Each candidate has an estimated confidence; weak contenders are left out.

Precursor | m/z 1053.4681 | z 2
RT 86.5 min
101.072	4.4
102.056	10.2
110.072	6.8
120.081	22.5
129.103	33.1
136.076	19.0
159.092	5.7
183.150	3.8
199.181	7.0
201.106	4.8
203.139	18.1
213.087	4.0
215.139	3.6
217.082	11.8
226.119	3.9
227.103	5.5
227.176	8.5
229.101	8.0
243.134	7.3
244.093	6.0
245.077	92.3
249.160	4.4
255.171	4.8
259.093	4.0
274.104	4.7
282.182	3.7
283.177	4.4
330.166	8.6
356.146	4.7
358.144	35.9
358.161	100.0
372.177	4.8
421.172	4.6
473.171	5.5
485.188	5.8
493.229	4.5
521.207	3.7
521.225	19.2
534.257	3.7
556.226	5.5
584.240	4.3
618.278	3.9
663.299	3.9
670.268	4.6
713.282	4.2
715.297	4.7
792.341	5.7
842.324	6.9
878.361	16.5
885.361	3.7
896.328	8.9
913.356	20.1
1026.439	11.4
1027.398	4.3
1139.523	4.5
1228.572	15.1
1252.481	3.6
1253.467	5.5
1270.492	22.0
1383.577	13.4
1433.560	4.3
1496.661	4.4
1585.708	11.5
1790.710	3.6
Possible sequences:
* DELYPMEPEEEANGGEILA (prob. 0.90)
Modified residues: none | Calculated monoisotopic mass: 2104.9147 Da | Share of listed intensity explained: 65% | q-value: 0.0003 | Protein match: Proenkephalin-A (Penk, P22005) | Protein positions: 115-133 | Residues the ladder does not order: D1-E2, M6-E7, P8-E16, L18-A19
Ions assigned: immonium E at 102.06; immonium Y at 136.08; int. IL-CO at 199.18; int. PM-CO at 201.11; y2 at 203.14; int. EL-CO at 215.14; a2 at 217.08; int. EP at 227.10; int. IL at 227.18; int. PM at 229.10; int. EL at 243.13; int. GGE at 244.09; b2 at 245.08; int. EE at 259.09; a3 at 330.17; int. EPE at 356.15; int. PME at 358.14; b3 at 358.16; int. EPEE at 485.19; a4 at 493.23; int. YPME at 521.21; b4 at 521.23; int. PEEEA at 556.23; int. PMEPE at 584.24; b5 at 618.28; int. PEEEAN at 670.27; int. PMEPEE at 713.28; b7 at 878.36; y12 at 1228.57; y15 at 1585.71; b16 at 1790.71

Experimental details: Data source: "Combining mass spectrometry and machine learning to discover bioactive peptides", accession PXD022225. Taxonomy: Mus musculus. Conditions of this sample: material: brain; strain: C57BL/KS; genotype: Lepr db/+; health: lean control; time: age 15 weeks. These are peptides measured without any protease digest. For these spectra the fragmentation method was HCD.